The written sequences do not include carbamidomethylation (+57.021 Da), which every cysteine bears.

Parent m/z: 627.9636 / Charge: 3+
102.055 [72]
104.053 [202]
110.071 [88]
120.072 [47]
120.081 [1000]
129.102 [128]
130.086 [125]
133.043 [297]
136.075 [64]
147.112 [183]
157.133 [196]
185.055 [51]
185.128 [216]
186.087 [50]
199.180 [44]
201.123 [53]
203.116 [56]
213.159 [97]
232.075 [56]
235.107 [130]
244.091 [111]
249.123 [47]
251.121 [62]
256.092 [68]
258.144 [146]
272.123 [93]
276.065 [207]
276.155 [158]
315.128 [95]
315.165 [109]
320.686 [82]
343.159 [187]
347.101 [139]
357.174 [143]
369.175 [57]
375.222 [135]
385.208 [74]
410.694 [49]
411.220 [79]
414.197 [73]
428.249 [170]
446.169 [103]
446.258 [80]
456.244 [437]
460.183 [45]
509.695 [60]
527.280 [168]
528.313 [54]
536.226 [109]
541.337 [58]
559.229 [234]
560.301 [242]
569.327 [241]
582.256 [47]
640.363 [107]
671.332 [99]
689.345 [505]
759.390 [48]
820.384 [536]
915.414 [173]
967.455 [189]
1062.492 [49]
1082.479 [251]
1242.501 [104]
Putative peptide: IAGDVLACDFMENAVEK
Conf.: 0.99
Modified residues: only the fixed ones | Chemical formula: C80H128N20O28S2 | Monoisotopic mass: 1880.8648 Da | Error: +2.2 ppm | Backbone bonds with an ion: 14 of 16 | Observed mass: 1880.869 Da | Order not fixed by the main ion series: I1-A2, G3-D4
Peak assignments: {"imm. E": 102.06, "imm. M": 104.05, "imm. F": 120.08, "y1-H2O": 129.10, "y1-NH3": 130.09, "imm. C(cam)": 133.04, "y1": 147.11, "a2": 157.13, "b2": 185.13, "int NA": 186.09, "int VL": 213.16, "int AC": 232.08, "int EN": 244.09, "y2-H2O": 258.14, "int GDV": 272.12, "int CD": 276.07, "y2": 276.16, "int ENA": 315.13, "int AGDV": 343.16, "int ACD": 347.10, "b4": 357.17, "y3": 375.22, "int GDVL": 385.21, "y7^2": 410.69, "int ENAV": 414.20, "y4-H2O": 428.25, "int MENA": 446.17, "y4": 446.26, "b5": 456.24, "int LACD": 460.18, "y5": 560.30, "b6": 569.33, "b7": 640.36, "y6-H2O": 671.33, "y6": 689.35, "y7": 820.38, "b9": 915.41, "y8": 967.46, "b10": 1062.49, "y9": 1082.48, "y10": 1242.50}

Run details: Species sampled: Marchantia polymorpha. Sample conditions: run type: fraction series; material: thallus with rhizoids; pooled conditions: Tak-1, Tak-2, Mpfer-1, Mpmri-1; extract: strong cation exchange fractionation; fraction: SCX fraction 6. The proteins had been digested by trypsin. These are HCD spectra acquired on Q Exactive Plus.